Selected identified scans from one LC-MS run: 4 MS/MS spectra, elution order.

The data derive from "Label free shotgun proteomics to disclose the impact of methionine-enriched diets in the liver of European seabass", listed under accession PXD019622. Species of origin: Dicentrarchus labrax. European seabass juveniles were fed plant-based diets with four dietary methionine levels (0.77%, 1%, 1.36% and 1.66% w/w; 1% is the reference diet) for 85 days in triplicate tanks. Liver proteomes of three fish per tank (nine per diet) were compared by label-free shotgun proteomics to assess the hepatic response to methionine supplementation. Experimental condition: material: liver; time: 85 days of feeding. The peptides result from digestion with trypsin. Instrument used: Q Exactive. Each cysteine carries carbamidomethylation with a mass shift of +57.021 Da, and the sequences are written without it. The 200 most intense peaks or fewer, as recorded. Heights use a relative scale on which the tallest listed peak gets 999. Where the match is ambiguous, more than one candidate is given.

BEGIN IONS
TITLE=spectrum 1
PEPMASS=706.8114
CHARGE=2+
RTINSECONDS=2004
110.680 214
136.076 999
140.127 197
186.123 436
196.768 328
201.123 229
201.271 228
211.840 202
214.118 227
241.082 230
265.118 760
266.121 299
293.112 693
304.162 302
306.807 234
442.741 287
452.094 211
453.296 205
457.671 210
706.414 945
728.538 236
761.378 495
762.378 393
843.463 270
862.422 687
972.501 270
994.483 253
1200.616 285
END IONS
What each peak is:
304.162,y2
761.378,y7
862.422,y8
293.112,b2
265.118,a2
201.123,SL internal
136.076,immonium Y
266.121,a2 M+1
762.378,y7 M+1
ID: YEEETGSLAEER (high)
Calculated monoisotopic mass: 1411.6103 Da | Precursor mass error: -1.5 ppm | Protein's organism: Dicentrarchus labrax | Order taken from the database: Y1-E2, G6-E10, E11-R12

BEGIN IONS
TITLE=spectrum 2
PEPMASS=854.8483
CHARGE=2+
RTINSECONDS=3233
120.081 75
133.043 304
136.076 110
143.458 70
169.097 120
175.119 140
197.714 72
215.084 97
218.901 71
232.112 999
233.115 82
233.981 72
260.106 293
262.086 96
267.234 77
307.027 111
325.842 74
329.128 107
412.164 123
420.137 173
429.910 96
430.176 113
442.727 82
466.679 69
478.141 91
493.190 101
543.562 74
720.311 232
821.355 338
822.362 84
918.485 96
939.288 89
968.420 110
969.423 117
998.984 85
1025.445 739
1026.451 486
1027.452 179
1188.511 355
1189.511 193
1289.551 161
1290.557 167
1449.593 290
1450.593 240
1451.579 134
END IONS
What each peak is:
175.119,y1
720.311,y6
821.355,y7
968.420,y8
1025.445,y9
1188.511,y10
1289.551,y11
1449.593,y12
260.106,b2
420.137,b3
133.043,a1
232.112,a2
262.086,CT internal
120.081,immonium F
136.076,immonium Y
233.115,a2 M+1
822.362,y7 M+1
969.423,y8 M+1
1026.451,y9 M+1
1027.452,y9 M+2
1189.511,y10 M+1
1290.557,y11 M+1
1450.593,y12 M+1
ID: CVCTYGFTGAQCER (very high)
Calculated monoisotopic mass: 1707.6803 Da | Precursor mass error: +1.0 ppm | Protein's organism: Dicentrarchus labrax | Order taken from the database: C1-V2, G9-E13

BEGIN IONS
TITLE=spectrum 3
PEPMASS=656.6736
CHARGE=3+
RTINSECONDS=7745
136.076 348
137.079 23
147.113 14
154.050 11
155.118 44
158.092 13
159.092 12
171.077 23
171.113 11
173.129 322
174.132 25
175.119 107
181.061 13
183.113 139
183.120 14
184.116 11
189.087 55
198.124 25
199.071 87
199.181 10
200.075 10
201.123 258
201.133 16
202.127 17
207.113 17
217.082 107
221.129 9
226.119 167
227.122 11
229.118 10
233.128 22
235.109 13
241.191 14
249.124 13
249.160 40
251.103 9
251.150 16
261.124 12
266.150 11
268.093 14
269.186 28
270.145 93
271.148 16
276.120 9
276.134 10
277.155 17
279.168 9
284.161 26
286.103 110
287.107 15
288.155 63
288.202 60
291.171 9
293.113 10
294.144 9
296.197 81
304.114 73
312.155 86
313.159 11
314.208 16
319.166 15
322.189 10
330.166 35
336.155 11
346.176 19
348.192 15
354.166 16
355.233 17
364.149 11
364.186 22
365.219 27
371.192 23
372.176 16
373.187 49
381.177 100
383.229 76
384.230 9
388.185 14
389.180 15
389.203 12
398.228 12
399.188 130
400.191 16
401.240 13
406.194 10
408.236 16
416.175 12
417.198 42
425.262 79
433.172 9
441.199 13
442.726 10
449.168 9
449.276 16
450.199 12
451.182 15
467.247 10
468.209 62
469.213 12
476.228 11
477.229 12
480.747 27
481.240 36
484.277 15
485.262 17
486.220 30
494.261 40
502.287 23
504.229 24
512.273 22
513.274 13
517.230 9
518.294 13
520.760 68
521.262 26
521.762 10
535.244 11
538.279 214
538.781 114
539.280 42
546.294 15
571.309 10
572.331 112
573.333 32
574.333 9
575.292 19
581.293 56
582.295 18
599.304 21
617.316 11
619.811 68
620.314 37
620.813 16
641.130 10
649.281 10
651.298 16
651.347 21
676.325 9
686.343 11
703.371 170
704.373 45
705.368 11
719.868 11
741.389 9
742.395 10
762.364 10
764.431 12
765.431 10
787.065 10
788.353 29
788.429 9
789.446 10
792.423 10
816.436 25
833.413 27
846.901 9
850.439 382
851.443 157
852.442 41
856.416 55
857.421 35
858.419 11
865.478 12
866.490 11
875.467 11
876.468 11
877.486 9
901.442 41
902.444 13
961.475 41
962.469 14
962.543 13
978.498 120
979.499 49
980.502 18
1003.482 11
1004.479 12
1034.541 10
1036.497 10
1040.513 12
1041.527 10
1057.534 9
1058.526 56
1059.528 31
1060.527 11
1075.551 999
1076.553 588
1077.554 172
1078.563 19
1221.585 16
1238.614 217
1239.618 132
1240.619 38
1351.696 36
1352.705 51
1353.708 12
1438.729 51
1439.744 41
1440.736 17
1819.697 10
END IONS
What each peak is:
175.119,y1
288.202,y2
425.262,y3
572.331,y4
703.371,y5
850.439,y6
978.498,y7
1075.551,y8
538.279,y8^2
1238.614,y9
619.811,y9^2
1351.696,y10
1438.729,y11
719.868,y11^2
201.123,b2
330.166,b3
417.198,b4
617.316,b6
158.092,y1-NH3
408.236,y3-NH3
686.343,y5-NH3
833.413,y6-NH3
961.475,y7-NH3
481.240,y7-NH3^2
1058.526,y8-NH3
1221.585,y9-NH3
183.113,b2-H2O
312.155,b3-H2O
399.188,b4-H2O
512.273,b5-H2O
599.304,b6-H2O
173.129,a2
389.203,a4
189.087,SE-CO internal
198.124,PQ-CO internal
199.071,SE-H2O internal
217.082,SE internal
226.119,PQ internal
233.128,YP-CO internal
249.160,LY-CO internal
251.150,HL internal
261.124,YP internal
270.145,SLS-H2O internal
276.134,QF internal
277.155,LY internal
286.103,SES-H2O internal
288.155,SLS internal
296.197,LSL-H2O internal
304.114,SES internal
314.208,LSL internal
346.176,SLY-H2O internal
364.186,SLY internal
373.187,PQF internal
389.180,YPQ internal
401.240,SLSL internal
416.175,MFH internal
504.229,PQFM internal
651.298,PQFMF internal
788.353,PQFMFH internal
136.076,immonium Y
137.079,immonium Y M+1
174.132,a2 M+1
184.116,b2-H2O M+1
200.075,SE-H2O internal M+1
202.127,b2 M+1
227.122,PQ internal M+1
271.148,SLS-H2O internal M+1
287.107,SES-H2O internal M+1
313.159,b3-H2O M+1
400.191,b4-H2O M+1
513.274,b5-H2O M+1
538.781,y8^2 M+1
539.280,y8^2 M+2
573.333,y4 M+1
574.333,y4 M+2
620.314,y9^2 M+1
620.813,y9^2 M+2
704.373,y5 M+1
851.443,y6 M+1
852.442,y6 M+2
979.499,y7 M+1
980.502,y7 M+2
1059.528,y8-NH3 M+1
1060.527,y8-NH3 M+2
1076.553,y8 M+1
1077.554,y8 M+2
1078.563,y8 M+3
1239.618,y9 M+1
1240.619,y9 M+2
1352.705,y10 M+1
1353.708,y10 M+2
1439.744,y11 M+1
1440.736,y11 M+2
ID: LSESLSLYPQFMFHLR (very high)
Calculated monoisotopic mass: 1966.9975 Da | Precursor mass error: +0.7 ppm | Protein's organism: Dicentrarchus labrax | Order taken from the database: L1-S2

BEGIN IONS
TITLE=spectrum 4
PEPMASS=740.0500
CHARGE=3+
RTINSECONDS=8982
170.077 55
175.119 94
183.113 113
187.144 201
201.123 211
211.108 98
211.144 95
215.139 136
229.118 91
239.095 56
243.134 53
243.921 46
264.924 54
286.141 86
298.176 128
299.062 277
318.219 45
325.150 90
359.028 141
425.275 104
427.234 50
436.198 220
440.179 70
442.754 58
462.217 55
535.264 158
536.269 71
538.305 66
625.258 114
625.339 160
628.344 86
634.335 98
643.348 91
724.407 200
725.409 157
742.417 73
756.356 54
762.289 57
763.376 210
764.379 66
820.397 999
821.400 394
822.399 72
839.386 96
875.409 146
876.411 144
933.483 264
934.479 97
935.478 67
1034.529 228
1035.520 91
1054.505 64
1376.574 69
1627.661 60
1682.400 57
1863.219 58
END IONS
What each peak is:
175.119,y1
436.198,y3
535.264,y4
634.335,y5
763.376,y6
820.397,y7
933.483,y8
1034.529,y9
229.118,b2
756.356,b7
211.108,b2-H2O
325.150,b3-H2O
440.179,b4-H2O
625.258,b6-H2O
839.386,b8-H2O
1054.505,b10-NH3
201.123,a2
187.144,LT-CO internal
215.139,LT internal
286.141,GEV internal
536.269,y4 M+1
764.379,y6 M+1
821.400,y7 M+1
822.399,y7 M+2
934.479,y8 M+1
935.478,y8 M+2
ID: EVNDNALTLTLTIGEVVCTR (very high)
Calculated monoisotopic mass: 2217.1311 Da | Precursor mass error: -1.3 ppm | Protein's organism: Dicentrarchus labrax | Order taken from the database: E1-V2, N3-L7, T8-L11, C18-T19